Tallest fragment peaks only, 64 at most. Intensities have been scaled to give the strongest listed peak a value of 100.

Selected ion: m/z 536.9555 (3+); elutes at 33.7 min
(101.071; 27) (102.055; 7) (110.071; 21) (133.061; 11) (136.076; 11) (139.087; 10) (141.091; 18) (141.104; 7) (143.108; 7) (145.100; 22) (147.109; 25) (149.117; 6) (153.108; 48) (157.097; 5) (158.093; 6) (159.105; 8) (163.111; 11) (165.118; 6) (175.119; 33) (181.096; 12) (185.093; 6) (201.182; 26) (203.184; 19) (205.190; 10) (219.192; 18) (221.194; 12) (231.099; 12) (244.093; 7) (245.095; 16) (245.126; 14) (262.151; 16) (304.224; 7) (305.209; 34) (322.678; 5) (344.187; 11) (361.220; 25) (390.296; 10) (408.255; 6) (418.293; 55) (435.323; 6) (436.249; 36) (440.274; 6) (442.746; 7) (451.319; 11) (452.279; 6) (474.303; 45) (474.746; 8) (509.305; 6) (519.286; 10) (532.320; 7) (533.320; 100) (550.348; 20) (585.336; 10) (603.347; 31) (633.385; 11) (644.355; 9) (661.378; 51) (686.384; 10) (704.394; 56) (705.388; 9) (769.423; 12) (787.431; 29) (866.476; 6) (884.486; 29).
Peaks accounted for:
* 175.119 = y1 +R
* 262.151 = y2 +S
* 361.220 = y3 +V
* 474.303 = y4 +I
* 603.347 = y5 +E
* 704.394 = y6 +T
* 474.746 = y8++ +PM[Oxidation]
* 418.293 = b1 +[iTRAQ8plex]-L
* 533.320 = b2 +D
* 661.378 = b3 +Q
* 158.093 = y1-NH3
* 245.126 = y2-NH3
* 585.336 = y5-H2O
* 686.384 = y6-H2O
* 787.431 = y7-CH4SO
* 884.486 = y8-CH4SO
* 442.746 = y8-CH4SO++
* 644.355 = b3-NH3
* 633.385 = a3
* 231.099 = int. TE
* 244.093 = int. DQ
* 245.095 = int. PM[Oxidation]
* 101.071 = Imm-Q
* 102.055 = Imm-E
Candidate sequences: {"[iTRAQ8plex]-LDQPM[Oxidation]TEIVSR": 0.99}
Mods: an iTRAQ 8-plex tag on the N-terminus and oxidation on M5
Molecular formula: C61[13C]7H117N18[15N]O23S
Error: -3.0 ppm
Protein match: Ubiquitin-like modifier-activating enzyme 1 (UBA1, A0A452FHX6)

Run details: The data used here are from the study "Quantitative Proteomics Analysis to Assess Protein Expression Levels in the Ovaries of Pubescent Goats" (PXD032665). Organism: Capra hircus. Sample details: strain: Anhui white goat; material: ovary; itraq mix: prepubertal and pubertal ovaries. The peptides result from digestion with trypsin. The instrument was Q Exactive HF.